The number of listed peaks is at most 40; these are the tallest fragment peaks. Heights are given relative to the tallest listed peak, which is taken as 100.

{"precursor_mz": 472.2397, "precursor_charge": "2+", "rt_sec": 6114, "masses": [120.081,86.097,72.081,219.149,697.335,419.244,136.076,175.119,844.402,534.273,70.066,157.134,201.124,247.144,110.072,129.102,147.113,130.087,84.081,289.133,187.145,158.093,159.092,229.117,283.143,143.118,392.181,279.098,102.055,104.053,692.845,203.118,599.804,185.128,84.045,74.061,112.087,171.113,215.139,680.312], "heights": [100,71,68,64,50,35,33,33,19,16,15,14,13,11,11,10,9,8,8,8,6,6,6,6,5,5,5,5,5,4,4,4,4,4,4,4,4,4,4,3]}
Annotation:
y1	175.12
y3	419.24
y4	534.27
y5	697.34
y6	844.40
b2	247.14
y1-NH3	158.09
y2-NH3	289.13
y5-NH3	680.31
a2	219.15
internal DL-CO	201.12
internal DL	229.12
internal YD	279.10
internal YDL	392.18
imm(V)	72.08
imm(L/I)	86.10
imm(M)	104.05
imm(R-NH3)	112.09
imm(F)	120.08
imm(Y)	136.08
Shortlist:
- VFYDLMR	99%
Monoisotopic mass: 942.4633 Da
Error: +1.6 ppm
Cleavages seen: 5 of 6
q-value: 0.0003
From protein: small monomeric GTPase (ral-1, H2L0Q6)
Protein's organism: Caenorhabditis elegans
Observed mass: 942.465 Da

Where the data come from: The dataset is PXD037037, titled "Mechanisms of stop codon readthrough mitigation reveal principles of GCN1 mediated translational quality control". Organisms in this study: Caenorhabditis elegans and Homo sapiens. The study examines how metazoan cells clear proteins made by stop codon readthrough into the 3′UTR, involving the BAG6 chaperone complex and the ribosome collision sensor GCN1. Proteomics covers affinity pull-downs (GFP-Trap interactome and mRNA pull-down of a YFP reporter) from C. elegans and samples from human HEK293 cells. Proteins were digested with trypsin. Which instrument and fragmentation? Q Exactive HF and HCD.